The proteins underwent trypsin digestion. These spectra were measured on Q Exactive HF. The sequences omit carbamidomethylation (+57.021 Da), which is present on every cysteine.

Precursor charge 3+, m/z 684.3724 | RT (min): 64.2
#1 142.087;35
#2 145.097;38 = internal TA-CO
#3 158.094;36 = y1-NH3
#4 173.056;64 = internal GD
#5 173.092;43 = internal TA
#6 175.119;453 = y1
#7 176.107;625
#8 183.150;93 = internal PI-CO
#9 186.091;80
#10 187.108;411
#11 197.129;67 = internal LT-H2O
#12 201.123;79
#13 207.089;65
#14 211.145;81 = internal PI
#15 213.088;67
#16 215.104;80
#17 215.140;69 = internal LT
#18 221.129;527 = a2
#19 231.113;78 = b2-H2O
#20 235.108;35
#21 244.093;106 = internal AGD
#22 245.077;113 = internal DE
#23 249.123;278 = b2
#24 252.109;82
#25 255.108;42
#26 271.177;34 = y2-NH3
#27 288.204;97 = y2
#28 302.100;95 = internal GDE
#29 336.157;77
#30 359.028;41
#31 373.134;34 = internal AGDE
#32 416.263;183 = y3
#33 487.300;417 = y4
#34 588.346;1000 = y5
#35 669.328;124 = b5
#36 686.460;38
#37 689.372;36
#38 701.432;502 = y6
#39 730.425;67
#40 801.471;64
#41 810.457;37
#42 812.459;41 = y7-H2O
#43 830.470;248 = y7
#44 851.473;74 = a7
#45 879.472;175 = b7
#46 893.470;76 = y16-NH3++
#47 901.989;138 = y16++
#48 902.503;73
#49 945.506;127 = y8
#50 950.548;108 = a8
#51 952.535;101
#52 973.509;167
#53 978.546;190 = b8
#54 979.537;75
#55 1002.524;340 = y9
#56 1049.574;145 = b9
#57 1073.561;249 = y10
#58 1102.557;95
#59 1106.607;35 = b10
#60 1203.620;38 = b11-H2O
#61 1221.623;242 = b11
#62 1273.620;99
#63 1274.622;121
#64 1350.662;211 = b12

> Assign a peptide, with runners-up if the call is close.
1. FTYTRPIVAGDELTAQLR - 99%

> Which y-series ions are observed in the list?
y1, y2, y3, y4, y5, y6, y7, y8, y9, y10 and y16.